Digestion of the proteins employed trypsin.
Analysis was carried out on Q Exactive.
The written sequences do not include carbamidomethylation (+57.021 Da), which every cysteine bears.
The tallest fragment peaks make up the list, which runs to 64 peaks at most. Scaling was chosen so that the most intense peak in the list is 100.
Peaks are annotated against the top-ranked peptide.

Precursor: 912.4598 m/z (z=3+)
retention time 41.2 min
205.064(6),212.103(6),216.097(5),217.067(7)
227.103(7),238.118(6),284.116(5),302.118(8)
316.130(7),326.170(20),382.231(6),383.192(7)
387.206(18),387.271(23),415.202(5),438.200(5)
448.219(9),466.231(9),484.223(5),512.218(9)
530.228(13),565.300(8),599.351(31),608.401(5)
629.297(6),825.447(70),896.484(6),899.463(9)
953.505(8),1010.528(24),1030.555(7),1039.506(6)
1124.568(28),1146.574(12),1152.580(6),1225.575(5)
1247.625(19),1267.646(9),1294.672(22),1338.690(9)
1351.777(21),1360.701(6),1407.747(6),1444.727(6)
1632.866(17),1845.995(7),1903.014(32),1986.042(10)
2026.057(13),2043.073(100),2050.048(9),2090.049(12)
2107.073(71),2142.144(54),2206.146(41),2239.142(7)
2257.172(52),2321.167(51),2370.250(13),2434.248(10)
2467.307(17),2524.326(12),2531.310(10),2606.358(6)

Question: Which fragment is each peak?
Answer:
2043.073: y22-CH4SO
2107.073: y22
825.447: y7
2142.144: y23-CH4SO
2257.172: y24-CH4SO
2321.167: y24
2206.146: y23
1903.014: y20
599.351: y5
1124.568: y11
1010.528: y10
387.271: y3
1294.672: y13
326.170: PLD internal
387.206: a4
2467.307: y26-CH4SO
1632.866: y17
530.228: b5
2370.250: y25-CH4SO
2090.049: y22-NH3
2524.326: y27-CH4SO
2531.310: y26
2434.248: y25
1986.042: y21-CH4SO
2050.048: y21
512.218: b5-H2O
466.231: b5-CH4SO
953.505: y9
302.118: b3
565.300: b6-CH4SO
383.192: GPLD internal
1845.995: y19
227.103: PE internal
1039.506: b11-CH4SO
1152.580: y24-NH3++
238.118: b3-CH4SO
205.064: b2
629.297: b6
1407.747: y14
896.484: y8
415.202: b4

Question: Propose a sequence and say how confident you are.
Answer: M[Oxidation]GPLDVGM[Oxidation]GGRPGALGLNGGAPEPDVLR
Chance of being right: 99%

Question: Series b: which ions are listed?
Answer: b2, b3, b4, b5 and b6.